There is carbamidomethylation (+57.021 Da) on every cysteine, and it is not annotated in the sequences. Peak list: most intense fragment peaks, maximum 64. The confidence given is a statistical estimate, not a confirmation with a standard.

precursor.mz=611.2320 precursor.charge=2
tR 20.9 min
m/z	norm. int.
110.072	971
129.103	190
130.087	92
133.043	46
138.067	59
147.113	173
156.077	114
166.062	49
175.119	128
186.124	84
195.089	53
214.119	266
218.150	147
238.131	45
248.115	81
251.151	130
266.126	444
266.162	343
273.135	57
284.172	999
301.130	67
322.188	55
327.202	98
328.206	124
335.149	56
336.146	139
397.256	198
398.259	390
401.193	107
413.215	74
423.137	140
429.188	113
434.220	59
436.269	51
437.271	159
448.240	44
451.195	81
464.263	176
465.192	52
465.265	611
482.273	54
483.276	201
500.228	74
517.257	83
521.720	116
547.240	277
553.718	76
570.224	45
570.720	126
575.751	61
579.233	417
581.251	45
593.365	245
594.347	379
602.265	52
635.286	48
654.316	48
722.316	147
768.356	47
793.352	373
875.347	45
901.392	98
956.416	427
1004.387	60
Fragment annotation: 175.119: y1 +R | 335.149: y2 +C | 434.220: y3 +V | 581.251: y4 +M[+15.9949] | 553.718: y9^2 | 517.257: y4-64 | 654.316: y5-64 | 768.356: y6-64 | 521.720: y9-64^2 | 579.233: precursor-64^2 | 110.072: Imm-H | 133.043: Imm-C(cam)
Candidates, best first:
1) DGGCNHM[+15.9949]VCR: 0.90
Monoisotopic mass: 1220.4485 Da | Bonds covered: 5 of 9 | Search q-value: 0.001 | Observed mass: 1220.449 Da | Order taken from the database: G2-H6
Looks chimeric with: AGHYASCQEAK/2 at m/z 611.27, with 147.113: y1 | 218.150: y2 | 266.126: b3 | 429.188: b4 | 500.228: b5 | 635.286: y5 | 722.316: y6 | 793.352: y7 | 875.347: b8 | 956.416: y8 | 1004.387: b9

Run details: Experimental condition: organism: Gallus gallus; fraction: high-pH fraction 7. Proteins were proteolysed with trypsin. These are HCD spectra acquired on Q Exactive.